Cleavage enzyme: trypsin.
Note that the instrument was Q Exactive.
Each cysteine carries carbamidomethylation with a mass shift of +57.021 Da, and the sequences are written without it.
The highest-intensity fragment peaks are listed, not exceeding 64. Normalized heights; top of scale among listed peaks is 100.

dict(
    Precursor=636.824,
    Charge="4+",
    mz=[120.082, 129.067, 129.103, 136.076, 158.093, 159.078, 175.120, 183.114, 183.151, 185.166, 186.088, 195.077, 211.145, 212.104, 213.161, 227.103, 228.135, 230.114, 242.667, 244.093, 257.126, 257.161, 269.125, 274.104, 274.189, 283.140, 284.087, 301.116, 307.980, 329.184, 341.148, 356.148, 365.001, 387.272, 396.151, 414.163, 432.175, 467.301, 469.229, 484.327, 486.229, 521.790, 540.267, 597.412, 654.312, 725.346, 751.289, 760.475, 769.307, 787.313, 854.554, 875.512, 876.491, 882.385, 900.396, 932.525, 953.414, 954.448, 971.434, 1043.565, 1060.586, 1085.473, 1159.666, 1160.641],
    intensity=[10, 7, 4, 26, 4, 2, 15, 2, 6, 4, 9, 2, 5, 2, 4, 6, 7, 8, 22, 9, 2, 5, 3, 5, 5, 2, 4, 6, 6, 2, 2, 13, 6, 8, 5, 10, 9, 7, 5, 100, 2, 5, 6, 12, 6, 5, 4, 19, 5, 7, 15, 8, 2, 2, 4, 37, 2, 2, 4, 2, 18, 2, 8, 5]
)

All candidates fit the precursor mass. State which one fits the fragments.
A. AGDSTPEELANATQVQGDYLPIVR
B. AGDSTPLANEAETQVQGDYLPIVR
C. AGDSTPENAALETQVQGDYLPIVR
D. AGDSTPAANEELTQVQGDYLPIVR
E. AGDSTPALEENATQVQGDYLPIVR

A, i.e. AGDSTPEELANATQVQGDYLPIVR.

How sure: 0.99
Fragment assignments:
* 175.120 = y1 +R
* 274.189 = y2 +V
* 387.272 = y3 +I
* 484.327 = y4 +P
* 242.667 = y4^2
* 597.412 = y5 +L
* 760.475 = y6 +Y
* 875.512 = y7 +D
* 932.525 = y8 +G
* 1060.586 = y9 +Q
* 1159.666 = y10 +V
* 129.067 = b2 +AG
* 244.093 = b3 +D
* 432.175 = b5 +ST
* 787.313 = b8 +PEE
* 900.396 = b9 +L
* 971.434 = b10 +A
* 1085.473 = b11 +N
* 158.093 = y1-17
* 257.161 = y2-17
* 467.301 = y4-17
* 1043.565 = y9-17
* 521.790 = y9-18^2
* 414.163 = b5-18
* 769.307 = b8-18
* 882.385 = b9-18
* 953.414 = b10-18
* 183.151 = internal LP-28
* 185.166 = internal IV-28
* 186.088 = internal AN
* 211.145 = internal LP
* 212.104 = internal TQ-18
* 213.161 = internal IV
* 227.103 = internal PE
* 228.135 = internal QV
* 230.114 = internal TQ
* 257.126 = internal ANA
* 301.116 = internal QGD
* 329.184 = internal TQV
* 356.148 = internal PEE
* 469.229 = internal PEEL
* 540.267 = internal PEELA
* 654.312 = internal PEELAN
* 136.076 = imm(Y)